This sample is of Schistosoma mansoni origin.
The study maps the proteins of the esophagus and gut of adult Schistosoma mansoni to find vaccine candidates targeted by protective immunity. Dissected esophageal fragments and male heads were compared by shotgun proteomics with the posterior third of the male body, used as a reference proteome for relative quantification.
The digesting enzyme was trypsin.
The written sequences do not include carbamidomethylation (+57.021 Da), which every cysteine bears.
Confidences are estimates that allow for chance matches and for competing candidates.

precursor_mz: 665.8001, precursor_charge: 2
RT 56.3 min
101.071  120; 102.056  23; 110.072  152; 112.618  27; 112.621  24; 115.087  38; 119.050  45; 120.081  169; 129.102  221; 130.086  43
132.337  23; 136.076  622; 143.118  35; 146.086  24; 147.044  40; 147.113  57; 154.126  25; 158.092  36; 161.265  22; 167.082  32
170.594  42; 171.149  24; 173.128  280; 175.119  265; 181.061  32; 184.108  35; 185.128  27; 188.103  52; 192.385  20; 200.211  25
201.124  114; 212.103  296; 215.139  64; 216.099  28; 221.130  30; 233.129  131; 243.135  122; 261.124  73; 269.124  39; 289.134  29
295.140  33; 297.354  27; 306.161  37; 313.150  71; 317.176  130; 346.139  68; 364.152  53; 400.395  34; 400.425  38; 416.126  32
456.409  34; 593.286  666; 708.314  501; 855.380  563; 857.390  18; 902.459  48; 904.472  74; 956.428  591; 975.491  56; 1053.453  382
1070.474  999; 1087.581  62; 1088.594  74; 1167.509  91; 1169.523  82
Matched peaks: 175.119 y1; 306.161 y2; 593.286 y4; 708.314 y5; 855.380 y6; 956.428 y7; 1070.474 y8; 261.124 b2; 158.092 y1-NH3; 289.134 y2-NH3; 1053.453 y8-NH3; 233.129 a2; 184.108 int. PN-CO; 188.103 int. NT-CO; 212.103 int. PN; 216.099 int. NT; 295.140 int. PNT-H2O; 313.150 int. PNT; 346.139 int. TFD-H2O; 364.152 int. TFD; 120.081 immonium F; 136.076 immonium Y
Candidate peptides:
* YPNTFDTWMR (confident, 99%)
Modifications: none | Chemical formula: C61H83N15O17S | Calculated monoisotopic mass: 1329.5812 Da | Precursor error: +3.3 ppm | Matched intensity: 69% | Backbone bonds with an ion: 7 of 9 | Protein match: Putative alpha-glucosidase (A0A3Q0KD49) | Position in protein: 212-221 | Species: Schistosoma mansoni | Measured neutral mass: 1329.586 Da